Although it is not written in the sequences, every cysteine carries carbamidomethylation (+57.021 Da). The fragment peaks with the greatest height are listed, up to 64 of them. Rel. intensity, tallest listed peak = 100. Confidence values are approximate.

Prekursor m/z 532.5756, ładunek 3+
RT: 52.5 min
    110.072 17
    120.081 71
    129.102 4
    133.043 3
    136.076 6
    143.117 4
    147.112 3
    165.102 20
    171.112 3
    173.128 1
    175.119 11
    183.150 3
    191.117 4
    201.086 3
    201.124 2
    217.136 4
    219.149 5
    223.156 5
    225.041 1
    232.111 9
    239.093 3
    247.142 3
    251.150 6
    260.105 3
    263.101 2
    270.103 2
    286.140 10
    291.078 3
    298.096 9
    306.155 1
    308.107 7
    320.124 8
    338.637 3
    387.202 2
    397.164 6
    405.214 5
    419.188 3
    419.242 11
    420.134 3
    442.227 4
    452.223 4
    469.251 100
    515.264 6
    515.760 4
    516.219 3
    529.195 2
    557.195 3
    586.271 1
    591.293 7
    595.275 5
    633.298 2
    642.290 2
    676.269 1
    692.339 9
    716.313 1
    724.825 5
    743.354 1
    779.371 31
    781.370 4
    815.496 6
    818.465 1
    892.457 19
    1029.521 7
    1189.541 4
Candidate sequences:
- FCVCHLSTGDMLR (99%)
Chemical formula: C66H106N20O20S3
Calculated mass: 1594.7054 Da
Precursor error: -0.3 ppm
Matched intensity: 53%
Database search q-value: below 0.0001
Protein: Adenylate kinase 2 (Ak2, Q9U915)
Protein positions: 42-54
Protein's organism: Drosophila melanogaster
Neutral mass: 1594.705 Da
Order taken from the database: G9-D10, M11-L12
Fragment matches:
110.072  Imm-H
120.081  Imm-F
133.043  Imm-C(cam)
173.128  int. LS-CO
175.119  y1
201.124  int. LS
223.156  int. HL-CO
232.111  int. CV-CO
251.150  int. HL
260.105  int. CV
270.103  int. CH-CO
298.096  int. CH
308.107  b2
397.164  int. VCH
419.242  y3
420.134  int. CVC
515.264  y9^2+
557.195  int. CVCH
586.271  y10-H2O^2+
591.293  y5
595.275  y10^2+
692.339  y6
716.313  y12-NH3^2+
724.825  y12^2+
779.371  y7
892.457  y8
1029.521  y9
1189.541  y10

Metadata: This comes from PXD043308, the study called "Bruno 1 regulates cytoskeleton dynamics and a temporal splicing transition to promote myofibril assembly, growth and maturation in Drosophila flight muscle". organism=Drosophila melanogaster. Experimental condition: material: flight muscle. The proteins underwent trypsin digestion. Which instrument and fragmentation? Q Exactive HF and HCD.